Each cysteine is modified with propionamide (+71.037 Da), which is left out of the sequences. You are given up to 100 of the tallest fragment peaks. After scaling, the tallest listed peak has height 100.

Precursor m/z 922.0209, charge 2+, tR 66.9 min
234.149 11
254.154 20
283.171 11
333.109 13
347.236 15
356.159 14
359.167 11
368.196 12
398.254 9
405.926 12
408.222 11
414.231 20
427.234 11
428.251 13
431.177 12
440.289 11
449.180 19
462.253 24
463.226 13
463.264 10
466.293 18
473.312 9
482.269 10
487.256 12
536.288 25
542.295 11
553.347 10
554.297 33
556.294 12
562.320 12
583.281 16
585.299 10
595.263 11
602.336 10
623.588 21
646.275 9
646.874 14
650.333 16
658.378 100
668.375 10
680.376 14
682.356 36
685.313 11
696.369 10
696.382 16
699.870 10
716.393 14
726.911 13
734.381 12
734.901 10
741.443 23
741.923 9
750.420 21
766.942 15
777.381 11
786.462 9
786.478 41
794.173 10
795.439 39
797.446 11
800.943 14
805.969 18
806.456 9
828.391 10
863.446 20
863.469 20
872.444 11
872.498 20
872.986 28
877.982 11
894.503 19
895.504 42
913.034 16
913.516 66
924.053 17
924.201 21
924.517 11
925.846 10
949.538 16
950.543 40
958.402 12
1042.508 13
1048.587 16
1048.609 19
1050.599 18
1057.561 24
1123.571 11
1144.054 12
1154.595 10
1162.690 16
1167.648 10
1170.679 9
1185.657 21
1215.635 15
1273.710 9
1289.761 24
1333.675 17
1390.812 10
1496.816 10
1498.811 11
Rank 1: VPGGGSVQIVYKPVDLSK
Probability correct: 0.99
PTMs: none
Explained intensity: 41%
Cleavages seen: 13 of 17
Source protein: Microtubule-associated protein tau (MAPT, P10636)
Location: 617-634
Organism: Homo sapiens
Measured neutral mass: 1842.027 Da
Termini: one end was not made by the enzyme
Stretches of unproven order: P2-G3, S6-V7, P13-V14, S17-K18
Peaks accounted for:
y2	234.149
b3	254.154
y3	347.236
internal PGGGS	356.159
b5	368.196
internal SVQI	428.251
internal VQIV	440.289
y4	462.253
b7-H2O	536.288
b7	554.297
y6	658.378
b8	682.356
y14 2+	766.942
y15-H2O 2+	786.462
y7	786.478
b9	795.439
y17-H2O 2+	863.469
y17 2+	872.498
b10	894.503
precursor-H2O 2+	913.034
precursor-NH3 2+	913.516
y8	949.538
y9	1048.609
b11	1057.561
b12-H2O	1167.648
b12	1185.657
y11	1289.761
b15	1496.816

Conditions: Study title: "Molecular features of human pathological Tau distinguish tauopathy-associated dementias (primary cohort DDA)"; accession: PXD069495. Sample source (organism): Homo sapiens. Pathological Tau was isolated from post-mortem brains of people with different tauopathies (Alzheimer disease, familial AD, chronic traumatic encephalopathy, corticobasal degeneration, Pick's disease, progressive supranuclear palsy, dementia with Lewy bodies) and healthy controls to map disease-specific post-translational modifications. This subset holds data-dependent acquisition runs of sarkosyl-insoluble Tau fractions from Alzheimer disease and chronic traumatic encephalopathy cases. Conditions of this sample: material: cerebral cortex; clinical group: Alzheimer disease; extract: sarkosyl-insoluble fraction. Protease: trypsin. Mass spectrometer used: timsTOF Pro.